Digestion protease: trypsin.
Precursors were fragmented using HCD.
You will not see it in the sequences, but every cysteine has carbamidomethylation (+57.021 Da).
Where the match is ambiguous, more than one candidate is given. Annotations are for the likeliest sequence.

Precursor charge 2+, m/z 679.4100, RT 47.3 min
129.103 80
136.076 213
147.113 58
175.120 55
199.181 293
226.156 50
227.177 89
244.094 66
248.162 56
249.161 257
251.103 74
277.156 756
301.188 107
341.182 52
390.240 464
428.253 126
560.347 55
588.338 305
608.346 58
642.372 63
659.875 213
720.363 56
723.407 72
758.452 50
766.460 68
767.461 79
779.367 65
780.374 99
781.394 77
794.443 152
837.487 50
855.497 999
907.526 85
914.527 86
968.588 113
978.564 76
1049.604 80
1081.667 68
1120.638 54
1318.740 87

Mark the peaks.
855.50 y8; 277.16 b2; 390.24 b3; 588.34 y5; 199.18 int. II-28; 249.16 a2; 136.08 imm. Y; 428.25 y8^2+; 968.59 y9; 227.18 int. II; 129.10 y1-18; 1081.67 y10; 147.11 y1; 608.35 int. PGIPKD; 248.16 y2; 341.18 int. PKD; 226.16 int. PK; 837.49 y8-18

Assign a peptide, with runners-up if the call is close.
LYIIPGIPKDTK (99%)